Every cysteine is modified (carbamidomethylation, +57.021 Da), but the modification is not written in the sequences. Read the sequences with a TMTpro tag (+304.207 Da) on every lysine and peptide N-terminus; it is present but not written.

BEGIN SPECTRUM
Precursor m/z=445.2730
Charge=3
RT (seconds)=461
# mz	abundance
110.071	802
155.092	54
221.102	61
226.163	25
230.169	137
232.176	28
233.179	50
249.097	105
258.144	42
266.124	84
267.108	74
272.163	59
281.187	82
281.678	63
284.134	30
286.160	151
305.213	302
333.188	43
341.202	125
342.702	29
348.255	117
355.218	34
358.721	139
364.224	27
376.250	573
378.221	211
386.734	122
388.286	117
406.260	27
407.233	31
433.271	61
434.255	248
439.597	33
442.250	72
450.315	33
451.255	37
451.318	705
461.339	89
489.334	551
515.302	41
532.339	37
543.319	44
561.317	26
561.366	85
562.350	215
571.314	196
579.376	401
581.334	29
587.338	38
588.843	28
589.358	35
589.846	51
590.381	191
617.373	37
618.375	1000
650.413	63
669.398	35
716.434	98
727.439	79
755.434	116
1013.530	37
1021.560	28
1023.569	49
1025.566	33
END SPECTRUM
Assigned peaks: 451.32 is y1; 226.16 is y1^2; 579.38 is y3; 716.43 is y4; 358.72 is y4^2; 376.25 is b1; 489.33 is b2; 618.38 is b3; 755.43 is b4; 378.22 is b4^2; 442.25 is b6^2; 561.37 is y3-18; 562.35 is y3-17; 281.68 is y3-17^2; 348.26 is a1; 461.34 is a2; 590.38 is a3; 727.44 is a4; 439.60 is precursor-17^3; 266.12 is int(HAG); 267.11 is int(Q(+0.98)H); 110.07 is imm(H); 305.21 is intact tag
Best match: ALQ(+0.98)HAGK
Conf.: 95%
Alternative assignments: n/a
Theoretical neutral mass: 1332.8011 Da | Precursor error: -2.9 ppm | Share of listed intensity explained: 70% | Bond coverage: 5 of 6 | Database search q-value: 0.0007 | From protein: Wings apart-like protein homolog (WAPL, Q7Z5K2) | Residues whose order the peaks leave open: A5-G6

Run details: The material is from Homo sapiens. Protease: trypsin. The fragmentation method was HCD, and the measurements were made on Orbitrap Eclipse.